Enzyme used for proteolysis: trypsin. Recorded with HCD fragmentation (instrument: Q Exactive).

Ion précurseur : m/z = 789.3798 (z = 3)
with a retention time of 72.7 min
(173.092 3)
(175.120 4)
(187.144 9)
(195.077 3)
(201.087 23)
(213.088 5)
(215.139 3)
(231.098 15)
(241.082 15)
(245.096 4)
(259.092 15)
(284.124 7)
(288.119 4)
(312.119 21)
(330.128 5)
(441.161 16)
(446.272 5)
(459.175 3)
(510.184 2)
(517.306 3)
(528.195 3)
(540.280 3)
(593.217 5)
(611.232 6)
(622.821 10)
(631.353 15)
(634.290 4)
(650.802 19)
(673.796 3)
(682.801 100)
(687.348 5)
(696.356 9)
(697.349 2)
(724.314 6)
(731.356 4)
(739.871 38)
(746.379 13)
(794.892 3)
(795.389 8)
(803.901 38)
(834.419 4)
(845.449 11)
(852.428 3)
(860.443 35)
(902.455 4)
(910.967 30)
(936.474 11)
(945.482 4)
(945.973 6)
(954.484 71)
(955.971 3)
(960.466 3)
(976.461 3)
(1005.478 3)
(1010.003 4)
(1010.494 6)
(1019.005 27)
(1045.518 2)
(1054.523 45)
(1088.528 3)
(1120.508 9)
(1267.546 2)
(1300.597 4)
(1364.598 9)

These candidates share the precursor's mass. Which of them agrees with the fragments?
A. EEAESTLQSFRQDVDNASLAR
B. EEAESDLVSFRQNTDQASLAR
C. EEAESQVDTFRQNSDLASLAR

Option A: EEAESTLQSFRQDVDNASLAR.

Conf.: 99%
Explained peaks: 173.09 -> int(EA-CO), 175.12 -> y1, 201.09 -> int(EA), 231.10 -> a2, 241.08 -> b2-H2O, 259.09 -> b2, 288.12 -> int(AES), 312.12 -> b3-H2O, 330.13 -> b3, 441.16 -> b4-H2O, 446.27 -> y4, 459.18 -> b4, 517.31 -> y5, 528.20 -> b5-H2O, 622.82 -> y11++, 631.35 -> y6, 687.35 -> y12-H2O++, 696.36 -> y12++, 731.36 -> y13-NH3++, 739.87 -> y13++, 746.38 -> y7, 794.89 -> y14-H2O++, 795.39 -> y14-NH3++, 803.90 -> y14++, 845.45 -> y8, 860.44 -> y15++, 902.46 -> y16-NH3++, 910.97 -> y16++, 945.48 -> y17-H2O++, 945.97 -> y17-NH3++, 954.48 -> y17++, 1010.00 -> y18-H2O++, 1010.49 -> y18-NH3++, 1019.01 -> y18++, 1045.52 -> y19-H2O++, 1054.52 -> y19++, 1088.53 -> y10
Likely also present: TIPM[Oxidation]DGNFFTYTR, 2+, precursor 789.87. Ions: 215.14 -> b2, 540.28 -> y4, 834.42 -> y6, 1005.48 -> y8, 1120.51 -> y9, 1267.55 -> y10, 1364.60 -> y11